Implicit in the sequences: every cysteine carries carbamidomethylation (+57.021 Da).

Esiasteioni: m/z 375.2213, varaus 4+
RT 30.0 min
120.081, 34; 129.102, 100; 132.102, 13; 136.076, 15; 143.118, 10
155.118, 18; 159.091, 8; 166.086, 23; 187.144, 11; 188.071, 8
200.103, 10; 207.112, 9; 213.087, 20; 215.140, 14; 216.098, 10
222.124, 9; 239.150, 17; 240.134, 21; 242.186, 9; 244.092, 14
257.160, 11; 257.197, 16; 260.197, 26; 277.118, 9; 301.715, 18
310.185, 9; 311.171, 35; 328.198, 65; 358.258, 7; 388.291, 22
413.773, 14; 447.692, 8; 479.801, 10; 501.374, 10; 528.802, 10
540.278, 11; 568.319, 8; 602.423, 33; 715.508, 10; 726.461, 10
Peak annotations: b3 at 328.198 | b3-17 at 311.171 | b2-18^2 at 120.081 | y5 at 602.423 | y2 at 260.197 | y3 at 388.291 | b2-17 at 240.134 | int PD at 213.087 | y5^2 at 301.715 | b2-18 at 239.150 | int KK at 257.197 | y7-18^2 at 413.773 | int NE at 244.092 | int IT at 215.140 | y1 at 132.102 | b2 at 257.160 | b5 at 540.278 | int IT-28 at 187.144 | y6 at 715.508 | int QA at 200.103 | y8^2 at 479.801 | int NE-28 at 216.098 | y4 at 501.374 | y9-17^2 at 528.802 | y2-18 at 242.186 | b3-18 at 310.185 | y6^2 at 358.258
Candidate: KQAPDNEITIKKL (confidence 99%)
Chemical formula: C66H116N18O21 | Explained intensity: 67% | Organism: Homo sapiens

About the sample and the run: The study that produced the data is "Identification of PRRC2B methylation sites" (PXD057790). Derived from Homo sapiens. The sample: strain: HEK 293T; extract: chymotrypsin digest. Cleaved with chymotrypsin. Recorded with HCD fragmentation (instrument: Q Exactive).